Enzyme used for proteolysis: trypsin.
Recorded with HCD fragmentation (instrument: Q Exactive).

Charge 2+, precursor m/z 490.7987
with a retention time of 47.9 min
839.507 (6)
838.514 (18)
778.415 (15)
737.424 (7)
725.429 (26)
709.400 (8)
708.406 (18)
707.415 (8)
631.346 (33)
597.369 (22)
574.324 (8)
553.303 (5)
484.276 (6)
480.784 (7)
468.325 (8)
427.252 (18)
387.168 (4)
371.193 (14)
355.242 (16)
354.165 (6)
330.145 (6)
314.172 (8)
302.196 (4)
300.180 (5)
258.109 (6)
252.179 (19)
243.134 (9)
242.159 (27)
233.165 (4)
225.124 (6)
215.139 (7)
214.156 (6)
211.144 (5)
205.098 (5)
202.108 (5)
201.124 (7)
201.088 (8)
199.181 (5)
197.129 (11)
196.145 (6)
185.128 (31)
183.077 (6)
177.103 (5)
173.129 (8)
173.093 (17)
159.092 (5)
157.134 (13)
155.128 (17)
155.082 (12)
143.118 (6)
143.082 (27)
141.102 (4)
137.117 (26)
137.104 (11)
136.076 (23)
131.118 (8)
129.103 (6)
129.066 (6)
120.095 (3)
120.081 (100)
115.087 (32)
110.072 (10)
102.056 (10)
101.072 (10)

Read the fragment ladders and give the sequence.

The uncharged mass of the precursor at m/z 490.7987 (2+) is 979.583 Da.

Here is the y series, read from the C-terminus and starting from water plus a proton (19.018):
y1 155.128: +136.110 = K(+8.01)
y2 242.159: +87.031 = S
y3 355.242: +113.083 = L/I
y4 468.325: +113.083 = L/I
y5 597.369: +129.044 = E
y6 725.429: +128.060 = Q
y7 838.514: +113.085 = L/I
Gap from the last y ion to MH+: 142.08 = maybe A + A

From these steps alone: [142.08]LQELLSK[Label:13C(6)15N(2)]. Leu and Ile weigh the same, so both are written L.

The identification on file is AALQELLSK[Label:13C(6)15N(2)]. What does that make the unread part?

- AA: calculated 142.074, observed 142.08
Total: 979.579 Da calculated, 979.583 Da from the precursor.

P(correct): 0.99
Peak assignments:
155.128: y1
242.159: y2
355.242: y3
468.325: y4
597.369: y5
725.429: y6
838.514: y7
143.082: b2
137.117: y1-H2O
707.415: y6-H2O
708.406: y6-NH3
115.087: a2
371.193: int. LQE
484.276: int. LQEL
101.072: imm(Q)
102.056: imm(E)